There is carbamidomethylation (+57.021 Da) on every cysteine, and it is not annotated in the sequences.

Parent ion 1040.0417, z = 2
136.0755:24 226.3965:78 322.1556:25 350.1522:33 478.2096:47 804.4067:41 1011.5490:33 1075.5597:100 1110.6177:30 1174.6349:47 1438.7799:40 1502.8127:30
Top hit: YWQVTNLVGTLLGNTRPM[+15.9949], probability 90%
Calculated monoisotopic mass: 2078.0619 Da; Mass error: +3.3 ppm; Share of listed intensity explained: 66%; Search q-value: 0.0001; Source protein: Mitochondrial import inner membrane translocase subunit (TIM10, Q9XGY1); Organism: Solanum lycopersicum; Residues whose order the peaks leave open: Y1-W2, T5-L7, G9-L11, L12-M18
Ions assigned:
- imm. Y, 136.0755
- a2, 322.1556
- b2, 350.1522
- b3, 478.2096
- y7, 804.4067
- y10, 1075.5597
- y11, 1174.6349
- y14, 1502.8127

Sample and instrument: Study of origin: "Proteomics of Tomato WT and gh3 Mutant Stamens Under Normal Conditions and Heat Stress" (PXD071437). The sample analysed here came from Solanum lycopersicum. The sample: strain: Micro-Tom; material: stamens from 10 mm floral buds. Enzyme: trypsin. Source instrument: Q Exactive.